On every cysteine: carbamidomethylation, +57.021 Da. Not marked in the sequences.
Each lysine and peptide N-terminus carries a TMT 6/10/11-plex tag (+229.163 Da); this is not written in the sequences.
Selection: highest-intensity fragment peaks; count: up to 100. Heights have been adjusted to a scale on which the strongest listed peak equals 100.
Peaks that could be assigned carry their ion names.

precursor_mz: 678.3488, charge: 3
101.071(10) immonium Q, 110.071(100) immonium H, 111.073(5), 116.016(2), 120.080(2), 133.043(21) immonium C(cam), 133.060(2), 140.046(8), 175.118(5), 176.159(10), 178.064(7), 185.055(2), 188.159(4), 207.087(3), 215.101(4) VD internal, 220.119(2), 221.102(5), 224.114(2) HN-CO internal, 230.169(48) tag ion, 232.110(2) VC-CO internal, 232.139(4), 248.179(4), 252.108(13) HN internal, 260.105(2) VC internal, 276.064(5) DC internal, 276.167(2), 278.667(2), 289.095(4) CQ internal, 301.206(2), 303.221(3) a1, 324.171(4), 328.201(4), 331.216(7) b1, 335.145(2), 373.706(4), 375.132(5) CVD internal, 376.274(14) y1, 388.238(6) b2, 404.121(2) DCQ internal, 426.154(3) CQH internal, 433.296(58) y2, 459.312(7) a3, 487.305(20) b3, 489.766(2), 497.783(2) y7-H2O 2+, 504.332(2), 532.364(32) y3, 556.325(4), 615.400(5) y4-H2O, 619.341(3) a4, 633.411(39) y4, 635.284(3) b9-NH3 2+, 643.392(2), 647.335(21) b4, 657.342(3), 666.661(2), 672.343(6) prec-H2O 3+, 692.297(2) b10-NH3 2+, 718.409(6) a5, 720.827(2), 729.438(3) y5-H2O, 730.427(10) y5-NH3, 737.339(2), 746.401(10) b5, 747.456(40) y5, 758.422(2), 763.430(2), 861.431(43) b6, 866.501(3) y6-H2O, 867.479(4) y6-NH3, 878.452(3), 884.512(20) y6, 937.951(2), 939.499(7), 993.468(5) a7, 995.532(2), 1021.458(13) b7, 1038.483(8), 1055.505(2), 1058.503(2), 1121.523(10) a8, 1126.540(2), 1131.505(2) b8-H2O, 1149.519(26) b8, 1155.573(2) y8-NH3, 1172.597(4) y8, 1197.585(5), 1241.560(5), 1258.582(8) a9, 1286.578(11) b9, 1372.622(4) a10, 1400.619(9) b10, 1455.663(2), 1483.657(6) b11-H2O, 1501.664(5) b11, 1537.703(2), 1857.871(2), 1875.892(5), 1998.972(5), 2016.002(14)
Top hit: TGVCVDCQHNTVGK (almost certain, 99%)
Modifications: only the fixed ones; Chemical formula: C78[13C]8H143N23[15N]2O27S2; Precursor error: +0.5 ppm; Share of listed intensity explained: 80%; Bond coverage: 13 of 13; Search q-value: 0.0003; From protein: Laminin subunit beta-1 (NEMVEDRAFT_v1g187372, A7S9X8); Position in protein: 863-876; Stretches of unproven order: none

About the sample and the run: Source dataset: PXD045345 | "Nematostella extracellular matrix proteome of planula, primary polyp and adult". Sample source (organism): Nematostella vectensis. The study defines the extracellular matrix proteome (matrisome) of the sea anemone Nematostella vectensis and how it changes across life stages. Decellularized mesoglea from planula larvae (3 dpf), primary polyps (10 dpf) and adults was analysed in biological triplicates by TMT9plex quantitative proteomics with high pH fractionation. The digest was prepared with trypsin. The mass spectrometer used for acquisition was Q Exactive.